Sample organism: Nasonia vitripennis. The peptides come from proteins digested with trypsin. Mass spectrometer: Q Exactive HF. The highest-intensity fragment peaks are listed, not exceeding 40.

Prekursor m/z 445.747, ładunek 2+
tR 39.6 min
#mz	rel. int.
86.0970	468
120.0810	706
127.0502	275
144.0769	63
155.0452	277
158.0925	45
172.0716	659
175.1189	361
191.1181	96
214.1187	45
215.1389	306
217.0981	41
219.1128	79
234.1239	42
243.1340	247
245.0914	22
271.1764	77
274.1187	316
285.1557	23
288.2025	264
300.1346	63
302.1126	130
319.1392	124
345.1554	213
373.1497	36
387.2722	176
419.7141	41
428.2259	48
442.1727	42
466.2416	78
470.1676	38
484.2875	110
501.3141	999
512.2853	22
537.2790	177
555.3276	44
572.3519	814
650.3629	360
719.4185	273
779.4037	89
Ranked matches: {"GNFANVIR": "99%"}
PTMs: none | Chemical formula: C39H63N13O11 | Monoisotopic mass: 889.4770 Da | Share of listed intensity explained: 71% | Cleavages seen: 6 of 7 | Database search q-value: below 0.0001 | From protein: ADP/ATP translocase (100117058, A0A7M7LMK5) | Protein positions: 75-82 | Protein's organism: Nasonia vitripennis | Measured neutral mass: 889.479 Da | Order not fixed by the main ion series: G1-N2
Marked peaks: [(501.3141, "y4"), (572.3519, "y5"), (120.0810, "immonium F"), (172.0716, "b2"), (86.0970, "immonium L/I"), (175.1189, "y1"), (155.0452, "b2-NH3"), (719.4185, "y6"), (288.2025, "y2"), (387.2722, "y3"), (302.1126, "b3-NH3"), (319.1392, "b3"), (484.2875, "y4-NH3"), (191.1181, "int. FA-CO"), (219.1128, "int. FA"), (271.1764, "y2-NH3"), (144.0769, "a2"), (214.1187, "int. NV"), (158.0925, "y1-NH3"), (555.3276, "y5-NH3"), (373.1497, "b4-NH3"), (285.1557, "int. ANV")]